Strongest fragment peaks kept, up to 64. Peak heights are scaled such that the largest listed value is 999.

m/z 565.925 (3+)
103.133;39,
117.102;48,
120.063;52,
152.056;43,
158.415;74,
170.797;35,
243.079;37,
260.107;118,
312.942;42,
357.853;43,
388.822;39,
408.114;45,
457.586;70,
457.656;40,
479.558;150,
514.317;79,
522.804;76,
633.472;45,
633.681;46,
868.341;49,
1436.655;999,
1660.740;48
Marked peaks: b2 at 260.107; y12^3 at 479.558; y7 at 868.341; y12 at 1436.655
Proposed sequence: VC[+57.0215]PTEKLC[+57.0215]QSGC[+57.0215]TR
Assignment confidence: possible
Precursor neutral mass: 1694.753 Da

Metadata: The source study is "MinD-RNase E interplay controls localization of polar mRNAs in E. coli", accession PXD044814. Sample source (organism): Escherichia coli. Recorded for this sample: strain: chi1488 (minicell-producing); material: minicells (cell poles); extract: anti-GFP pull-down of MS2-GFP-bound RNA, on-bead tryptic digest. Cleaved with trypsin. Mass spectrometer: Q Exactive Plus. Charge deconvolution was applied to those fragments whose charge was readable.